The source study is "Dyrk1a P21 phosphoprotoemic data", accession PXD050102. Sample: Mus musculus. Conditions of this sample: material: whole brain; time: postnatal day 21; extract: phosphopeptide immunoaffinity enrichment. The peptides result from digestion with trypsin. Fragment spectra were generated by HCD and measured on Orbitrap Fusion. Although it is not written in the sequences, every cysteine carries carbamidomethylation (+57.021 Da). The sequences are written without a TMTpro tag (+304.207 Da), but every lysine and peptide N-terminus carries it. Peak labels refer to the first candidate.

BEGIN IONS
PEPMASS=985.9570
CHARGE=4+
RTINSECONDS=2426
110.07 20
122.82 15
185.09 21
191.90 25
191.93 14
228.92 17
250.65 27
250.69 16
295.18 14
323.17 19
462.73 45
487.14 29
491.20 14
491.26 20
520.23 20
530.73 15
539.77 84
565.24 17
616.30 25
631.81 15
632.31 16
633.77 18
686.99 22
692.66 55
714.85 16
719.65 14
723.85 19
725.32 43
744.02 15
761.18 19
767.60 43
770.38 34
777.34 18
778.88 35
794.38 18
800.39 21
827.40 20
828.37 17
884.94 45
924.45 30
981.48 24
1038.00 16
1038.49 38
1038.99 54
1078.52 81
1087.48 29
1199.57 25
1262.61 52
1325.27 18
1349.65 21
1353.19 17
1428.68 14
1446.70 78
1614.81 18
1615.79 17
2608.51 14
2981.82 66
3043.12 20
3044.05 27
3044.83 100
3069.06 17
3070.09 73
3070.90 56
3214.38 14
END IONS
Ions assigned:
* 616.30 = y6
* 770.38 = y8 +PG
* 827.40 = y9 +G
* 924.45 = y10 +P
* 462.73 = y10^2
* 981.48 = y11 +G
* 1078.52 = y12 +P
* 539.77 = y12^2
* 1262.61 = y14 +PS
* 631.81 = y14^2
* 1349.65 = y15 +S
* 1446.70 = y16 +P
* 723.85 = y16^2
* 1614.81 = y18 +PA
* 884.94 = y20^2 +PG
* 1038.99 = y23^2 +HGN
* 530.73 = b6^2
* 1428.68 = y16-18
* 714.85 = y16-18^2
* 1199.57 = y27-18^2
* 725.32 = b3-18
* 565.24 = b7-18^2
* 633.77 = b8-18^2
* 1038.00 = b17-98^2
* 185.09 = int. PS
* 323.17 = int. PGPA
* 520.23 = int. PGGHGN
* 110.07 = imm(H)
* 632.31 = y14^2+i
* 1038.49 = b17-98^2+i
Suggested sequence: RDS(ph)DMASHIQQPGGHGNPGPAPSPSPGPGPGPGASER
Confidence in the match: likely
Other contenders: RDSDMAS(ph)HIQQPGGHGNPGPAPSPSPGPGPGPGASER (long shot)
Too few site-determining ions to place the modification firmly.
Protein match: Asc-type amino acid transporter 1 (Slc7a10, P63115); Taxon: Mus musculus